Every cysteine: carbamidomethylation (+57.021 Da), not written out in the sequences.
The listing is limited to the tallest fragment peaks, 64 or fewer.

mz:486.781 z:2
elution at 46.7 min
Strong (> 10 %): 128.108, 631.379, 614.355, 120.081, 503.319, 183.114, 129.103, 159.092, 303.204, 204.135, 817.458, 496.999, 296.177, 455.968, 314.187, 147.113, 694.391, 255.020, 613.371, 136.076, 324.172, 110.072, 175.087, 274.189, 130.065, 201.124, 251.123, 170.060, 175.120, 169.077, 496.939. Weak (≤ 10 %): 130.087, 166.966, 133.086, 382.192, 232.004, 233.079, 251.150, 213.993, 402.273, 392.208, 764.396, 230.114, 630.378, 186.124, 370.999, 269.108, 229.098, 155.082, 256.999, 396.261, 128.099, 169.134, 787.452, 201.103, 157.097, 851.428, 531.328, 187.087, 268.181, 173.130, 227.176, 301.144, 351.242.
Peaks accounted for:
  147.113 y1 +K
  204.135 y2 +G
  303.204 y3 +V
  402.273 y4 +V
  503.319 y5 +T
  631.379 y6 +Q
  817.458 y7 +W
  129.103 y1-H2O
  130.087 y1-NH3
  186.124 y2-H2O
  613.371 y6-H2O
  614.355 y6-NH3
  324.172 b2-H2O
  128.108 a1
  314.187 a2
  157.097 int. VG
  173.130 int. TV-CO
  183.114 int. TV-H2O
  201.124 int. TV
  230.114 int. QT
  159.092 immonium W
First choice: [Acetyl]-LWQTVVGK, confident
Modifications: acetylation on the N-terminus
Formula: C46H73N11O12
Monoisotopic mass: 971.5440 Da
Bond coverage: 7 of 7
Protein: Serine-threonine kinase receptor-associated protein (STRAP, Q9Y3F4)
Residues: 291-298

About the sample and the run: Organism(s): Homo sapiens. The digesting enzyme was trypsin. The spectra were recorded with HCD fragmentation.